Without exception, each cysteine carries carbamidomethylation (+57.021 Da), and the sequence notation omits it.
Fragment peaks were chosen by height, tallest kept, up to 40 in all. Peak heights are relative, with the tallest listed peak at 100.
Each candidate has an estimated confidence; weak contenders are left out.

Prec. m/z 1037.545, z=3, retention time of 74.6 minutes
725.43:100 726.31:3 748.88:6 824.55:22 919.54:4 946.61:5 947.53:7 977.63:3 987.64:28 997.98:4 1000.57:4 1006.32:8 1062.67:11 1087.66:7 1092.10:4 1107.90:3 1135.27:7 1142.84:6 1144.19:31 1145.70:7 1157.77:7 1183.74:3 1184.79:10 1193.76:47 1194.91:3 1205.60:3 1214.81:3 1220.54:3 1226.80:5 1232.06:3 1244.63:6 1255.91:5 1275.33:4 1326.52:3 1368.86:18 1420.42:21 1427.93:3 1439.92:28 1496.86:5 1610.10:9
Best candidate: GQAPALNFEDVLLAGLATDGGLYVPENLPR
Chance of being right: 0.90
Alternative assignments: n/a
Mods: none | Formula: C140H220N36O44 | Intensity explained: 81% | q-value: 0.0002 | Residues the ladder does not order: G1-A3, P4-L12, A17-D19, P25-L28, P29-R30
Assigned peaks:
725.43 100 y6+
726.31 3 y6+ isotope
748.88 6 unassigned
824.55 22 y7+
919.54 4 unassigned
946.61 5 unassigned
947.53 7 unassigned
977.63 3 b20++
987.64 28 y8+
997.98 4 unassigned
1000.57 4 unassigned
1006.32 8 b21++
1062.67 11 b22++
1087.66 7 unassigned
1092.10 4 unassigned
1107.90 3 unassigned
1135.27 7 b23-H2O++
1142.84 6 unassigned
1144.19 31 b23++
1145.70 7 unassigned
1157.77 7 y10+
1183.74 3 unassigned
1184.79 10 b24-H2O++
1193.76 47 b24++
1194.91 3 unassigned
1205.60 3 unassigned
1214.81 3 y11+
1220.54 3 unassigned
1226.80 5 unassigned
1232.06 3 unassigned
1244.63 6 unassigned
1255.91 5 b12+
1275.33 4 unassigned
1326.52 3 unassigned
1368.86 18 b13+
1420.42 21 b28++
1427.93 3 y27++
1439.92 28 b14+
1496.86 5 b15+
1610.10 9 b16+

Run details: Proteolysis was carried out with trypsin. Fragment tolerance: 0.5 m/z.